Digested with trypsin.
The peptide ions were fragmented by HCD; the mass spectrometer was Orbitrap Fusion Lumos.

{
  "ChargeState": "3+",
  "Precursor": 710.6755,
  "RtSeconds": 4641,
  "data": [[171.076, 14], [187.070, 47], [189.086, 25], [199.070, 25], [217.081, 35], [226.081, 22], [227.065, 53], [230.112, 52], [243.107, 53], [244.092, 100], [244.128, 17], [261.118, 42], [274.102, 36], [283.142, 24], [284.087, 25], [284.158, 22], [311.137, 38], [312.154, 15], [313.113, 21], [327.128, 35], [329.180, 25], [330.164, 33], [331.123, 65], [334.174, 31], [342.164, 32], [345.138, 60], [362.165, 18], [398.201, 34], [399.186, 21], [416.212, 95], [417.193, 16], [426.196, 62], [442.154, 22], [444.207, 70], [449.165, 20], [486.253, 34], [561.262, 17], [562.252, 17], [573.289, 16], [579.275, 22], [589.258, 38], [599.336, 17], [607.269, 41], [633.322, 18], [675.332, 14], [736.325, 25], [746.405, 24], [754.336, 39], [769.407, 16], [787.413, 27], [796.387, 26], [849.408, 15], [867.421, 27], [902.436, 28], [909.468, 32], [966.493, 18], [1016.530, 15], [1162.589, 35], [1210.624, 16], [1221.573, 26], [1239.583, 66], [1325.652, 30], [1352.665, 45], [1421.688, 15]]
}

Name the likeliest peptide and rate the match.
SGEGLYFIDKELSTLDTQN
Confidence in the match: 99%
Next best: n/a

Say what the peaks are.
243.107 (y2-H2O); 244.092 (y2-NH3); 261.118 (y2); 274.102 (b3); 312.154 (int. ELS-H2O); 313.113 (b4-H2O); 330.164 (int. ELS); 331.123 (b4); 334.174 (int. GLY); 345.138 (y3-NH3); 362.165 (y3); 416.212 (a5); 417.193 (int. STLD); 426.196 (b5-H2O); 444.207 (b5); 486.253 (int. IDKE); 579.275 (a6); 589.258 (b6-H2O); 607.269 (b6); 736.325 (b7-H2O); 754.336 (b7); 849.408 (b8-H2O); 867.421 (b8); 1221.573 (b11-H2O); 1239.583 (b11); 1352.665 (b12); 1421.688 (b13-H2O)

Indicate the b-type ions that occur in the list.
b3, b4, b5, b6, b7, b8, b11 and b12.

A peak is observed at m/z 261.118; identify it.
The peak at m/z 261.118 is the ion y2, which here means the last 2 residues (QN), charge 1+.

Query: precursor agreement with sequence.
The computed m/z is 710.6794; the error is therefore -5.5 ppm.

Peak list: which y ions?
y2 and y3.